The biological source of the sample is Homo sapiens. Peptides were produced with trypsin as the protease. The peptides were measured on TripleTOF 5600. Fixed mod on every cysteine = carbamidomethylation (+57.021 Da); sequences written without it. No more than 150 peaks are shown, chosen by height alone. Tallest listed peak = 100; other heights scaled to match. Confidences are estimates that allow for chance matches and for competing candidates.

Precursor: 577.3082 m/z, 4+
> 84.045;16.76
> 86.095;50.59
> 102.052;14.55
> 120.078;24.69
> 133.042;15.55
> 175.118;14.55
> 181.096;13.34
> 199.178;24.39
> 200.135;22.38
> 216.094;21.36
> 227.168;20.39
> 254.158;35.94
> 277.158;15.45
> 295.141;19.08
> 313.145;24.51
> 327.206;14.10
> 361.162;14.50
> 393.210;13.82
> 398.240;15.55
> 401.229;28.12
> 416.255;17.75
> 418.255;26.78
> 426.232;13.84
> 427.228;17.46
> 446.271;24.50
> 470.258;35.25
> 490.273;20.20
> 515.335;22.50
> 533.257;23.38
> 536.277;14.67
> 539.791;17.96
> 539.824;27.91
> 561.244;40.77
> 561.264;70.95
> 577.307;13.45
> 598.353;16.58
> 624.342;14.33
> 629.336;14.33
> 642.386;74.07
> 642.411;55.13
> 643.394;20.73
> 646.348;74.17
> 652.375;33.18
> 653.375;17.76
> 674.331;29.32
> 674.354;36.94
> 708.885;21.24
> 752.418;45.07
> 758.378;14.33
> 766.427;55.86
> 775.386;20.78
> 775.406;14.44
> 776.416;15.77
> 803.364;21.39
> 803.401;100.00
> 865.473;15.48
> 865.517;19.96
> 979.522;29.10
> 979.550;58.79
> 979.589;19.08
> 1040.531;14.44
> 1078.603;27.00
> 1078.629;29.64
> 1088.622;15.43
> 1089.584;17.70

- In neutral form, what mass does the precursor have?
  First m/z − 1.00728, then × 4: 2305.204 Da.

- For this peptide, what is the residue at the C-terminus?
  Arginine, written R.

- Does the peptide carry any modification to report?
  No, none to report.

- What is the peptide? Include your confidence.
  RPFCIEPTNIVNVNHVIQR
Match confidence: 99%

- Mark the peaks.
  84.045: imm E-H2O | 86.095: imm L/I | 120.078: imm F | 133.042: imm C(cam) | 175.118: y1+ | 254.158: b2+ | 401.229: b3+ | 416.255: y3+ | 426.232: internal PTNI | 427.228: internal VNVN | 490.273: y8++ | 515.335: y4+ | 561.264: b4+ | 577.307: prec++++ | 646.348: a5+ | 652.375: y5+ | 653.375: y5+ iso1 | 674.354: b5+ | 752.418: y13++ | 766.427: y6+ | 775.386: a6+ | 803.401: b6+ | 865.517: y7+ | 979.550: y8+ | 1078.603: y9+

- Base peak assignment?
  That's b6+ at m/z 803.401, in other words the first 6 residues (RPFCIE), charge 1+.